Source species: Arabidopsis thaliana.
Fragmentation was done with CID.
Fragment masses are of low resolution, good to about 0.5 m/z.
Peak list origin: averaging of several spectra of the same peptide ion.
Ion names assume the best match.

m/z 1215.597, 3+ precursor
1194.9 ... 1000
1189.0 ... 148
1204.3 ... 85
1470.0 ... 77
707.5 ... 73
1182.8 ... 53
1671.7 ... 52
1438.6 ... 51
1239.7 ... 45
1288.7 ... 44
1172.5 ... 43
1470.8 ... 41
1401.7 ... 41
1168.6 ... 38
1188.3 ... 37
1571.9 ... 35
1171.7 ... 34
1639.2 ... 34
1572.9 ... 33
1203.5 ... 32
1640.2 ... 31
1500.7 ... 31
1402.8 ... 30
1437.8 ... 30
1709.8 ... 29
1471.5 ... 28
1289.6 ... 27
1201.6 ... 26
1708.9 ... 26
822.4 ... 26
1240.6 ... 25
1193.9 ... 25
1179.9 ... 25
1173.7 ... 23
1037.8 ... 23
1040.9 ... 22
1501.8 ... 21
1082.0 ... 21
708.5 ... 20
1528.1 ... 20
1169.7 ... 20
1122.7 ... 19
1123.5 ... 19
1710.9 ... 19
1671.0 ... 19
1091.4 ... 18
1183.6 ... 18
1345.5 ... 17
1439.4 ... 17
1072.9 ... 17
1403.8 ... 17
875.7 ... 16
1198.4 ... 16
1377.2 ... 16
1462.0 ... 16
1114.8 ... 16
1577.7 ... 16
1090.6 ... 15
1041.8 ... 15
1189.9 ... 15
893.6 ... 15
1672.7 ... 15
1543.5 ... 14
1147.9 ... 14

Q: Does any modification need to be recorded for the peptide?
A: Yes, the peptide carries an iTRAQ 8-plex tag on the N-terminus and oxidation on M11.

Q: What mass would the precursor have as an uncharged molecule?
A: 3643.769 Da, calculated as (m/z − 1.00728) × 3.

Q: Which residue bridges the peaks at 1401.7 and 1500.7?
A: Gap 99.0: valine (V), residue mass 99.1.

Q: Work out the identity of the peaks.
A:
822.4 y7
1201.6 y10
1288.7 y11
1401.7 y12
1500.7 y13
1571.9 y14
1708.9 y15
1203.5 y22²⁺
1470.0 y27²⁺
707.5 b4
1168.6 b8
1239.7 b9
1037.8 b17²⁺
1194.9 y22-H2O²⁺
708.5 b4 M+1
1169.7 b8 M+1
1240.6 b9 M+1
1289.6 y11 M+1
1402.8 y12 M+1
1501.8 y13 M+1
1572.9 y14 M+1
1709.8 y15 M+1

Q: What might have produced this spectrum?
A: (+304.21)-GMVDSVFQAPM(+15.99)GTGTHHAVLSSYEYVSQGLR
Reliability: 98%

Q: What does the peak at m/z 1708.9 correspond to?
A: m/z 1708.9 = y15; the last 15 residues (HAVLSSYEYVSQGLR), charge 1+.

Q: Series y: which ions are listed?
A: y7, y10, y11, y12, y13, y14, y15, y22 and y27.